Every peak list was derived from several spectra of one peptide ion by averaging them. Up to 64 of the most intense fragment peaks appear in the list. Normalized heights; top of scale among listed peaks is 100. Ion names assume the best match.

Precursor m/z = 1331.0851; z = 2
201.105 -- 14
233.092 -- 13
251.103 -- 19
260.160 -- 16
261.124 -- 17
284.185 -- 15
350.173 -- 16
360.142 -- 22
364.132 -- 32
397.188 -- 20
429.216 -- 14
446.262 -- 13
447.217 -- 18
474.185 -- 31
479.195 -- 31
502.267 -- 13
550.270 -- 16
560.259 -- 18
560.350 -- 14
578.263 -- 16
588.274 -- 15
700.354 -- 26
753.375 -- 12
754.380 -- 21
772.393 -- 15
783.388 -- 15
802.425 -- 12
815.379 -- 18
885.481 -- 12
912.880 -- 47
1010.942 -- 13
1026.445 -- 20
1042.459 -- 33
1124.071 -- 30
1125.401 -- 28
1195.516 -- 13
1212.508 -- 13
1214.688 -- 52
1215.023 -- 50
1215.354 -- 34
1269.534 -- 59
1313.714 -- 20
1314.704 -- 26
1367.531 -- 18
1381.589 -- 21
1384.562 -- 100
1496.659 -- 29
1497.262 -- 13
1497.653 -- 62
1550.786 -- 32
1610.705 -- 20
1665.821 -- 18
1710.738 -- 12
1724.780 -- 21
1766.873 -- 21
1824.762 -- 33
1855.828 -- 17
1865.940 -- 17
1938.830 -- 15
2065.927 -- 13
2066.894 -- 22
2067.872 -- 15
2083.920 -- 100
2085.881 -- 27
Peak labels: y2 +IQ at 260.160; y9 at 1026.445; y11 +GE at 1212.508; y12 +G at 1269.534; y13 +N[+0.9840] at 1384.562; y14 +I at 1497.653; y15 +I at 1610.705; y16 +N at 1724.780; y17 +M at 1855.828; y19 +PM at 2083.920; y19++ at 1042.459; b2 +YS at 251.103; b4 +MP at 479.195; b5 +V at 578.263; y13-NH3 at 1367.531; y19-H2O at 2065.927; y19-NH3 at 2066.894; b2-H2O at 233.092; b3-H2O at 364.132; b5-H2O at 560.259; a5 at 550.270; internal PMM at 360.142; internal PMMN at 474.185; internal PMMNII at 700.354; y19-NH3 iso1 at 2067.872
Peptide call: YSMPVPMMNIIN[+0.9840]GGEHADN[+0.9840]NVDIQ 50% or YSMPVPMMNIIN[+0.9840]GGEHADNN[+0.9840]VDIQ 45%

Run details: Sample organism: Escherichia coli. Fragmentation method: HCD.